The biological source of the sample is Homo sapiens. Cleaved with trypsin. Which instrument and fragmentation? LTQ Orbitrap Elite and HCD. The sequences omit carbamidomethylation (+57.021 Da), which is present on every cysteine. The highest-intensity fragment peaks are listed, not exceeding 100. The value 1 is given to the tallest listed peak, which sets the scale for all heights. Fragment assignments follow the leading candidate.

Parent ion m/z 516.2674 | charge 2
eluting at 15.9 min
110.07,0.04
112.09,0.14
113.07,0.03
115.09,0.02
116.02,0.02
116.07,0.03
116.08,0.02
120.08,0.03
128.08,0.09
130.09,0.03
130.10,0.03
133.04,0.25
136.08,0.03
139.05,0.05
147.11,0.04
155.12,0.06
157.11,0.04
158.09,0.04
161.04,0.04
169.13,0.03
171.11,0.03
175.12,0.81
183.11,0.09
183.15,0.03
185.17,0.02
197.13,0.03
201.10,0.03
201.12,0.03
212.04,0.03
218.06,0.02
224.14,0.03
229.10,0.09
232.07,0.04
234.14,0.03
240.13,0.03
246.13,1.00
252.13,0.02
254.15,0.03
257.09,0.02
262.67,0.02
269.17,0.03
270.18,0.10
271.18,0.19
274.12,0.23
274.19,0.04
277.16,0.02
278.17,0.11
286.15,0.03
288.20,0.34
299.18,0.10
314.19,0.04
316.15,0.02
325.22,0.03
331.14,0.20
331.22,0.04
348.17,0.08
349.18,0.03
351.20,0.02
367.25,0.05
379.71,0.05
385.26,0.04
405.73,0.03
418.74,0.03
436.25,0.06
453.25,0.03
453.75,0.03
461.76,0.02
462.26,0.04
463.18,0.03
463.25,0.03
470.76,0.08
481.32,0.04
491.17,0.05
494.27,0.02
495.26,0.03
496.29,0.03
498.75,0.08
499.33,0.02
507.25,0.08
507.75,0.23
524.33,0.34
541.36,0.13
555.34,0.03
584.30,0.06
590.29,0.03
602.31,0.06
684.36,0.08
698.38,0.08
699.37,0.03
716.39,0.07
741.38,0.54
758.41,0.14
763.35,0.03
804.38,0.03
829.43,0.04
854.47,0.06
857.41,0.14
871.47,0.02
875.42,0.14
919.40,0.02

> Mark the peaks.
| m/z | ion |
|---|---|
| 246.13 | a2 |
| 175.12 | y1 |
| 741.38 | y6-NH3 |
| 524.33 | y4-NH3 |
| 133.04 | a1 |
| 274.12 | b2 |
| 507.75 | precursor-NH3++ |
| 331.14 | b3 |
| 271.18 | y4++ |
| 112.09 | immonium R-NH3 |
| 758.41 | y6 |
| 857.41 | b7 |
| 541.36 | y4 |
| 684.36 | y5-NH3 |
| 436.25 | y7++ |
| 854.47 | y7-NH3 |
| 367.25 | internal PLR |
| 491.17 | b4 |
| 379.71 | y6++ |
| 157.11 | y1-H2O |
| 314.19 | y2-NH3 |
| 158.09 | y1-NH3 |
| 331.22 | y2 |
| 463.18 | a4 |
| 171.11 | internal LG |
| 218.06 | internal GC |
| 262.67 | y4-NH3++ |
| 351.20 | y5++ |

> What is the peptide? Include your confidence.
1. CLGCPLRR | firm

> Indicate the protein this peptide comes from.
Stimulator of interferon genes protein (STING1, Q86WV6), residues 88 to 95.

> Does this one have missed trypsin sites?
Cleavage did not occur after R7; the total is 1.

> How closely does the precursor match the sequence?
The mass error is +3.7 ppm, as the calculated m/z is 516.2655.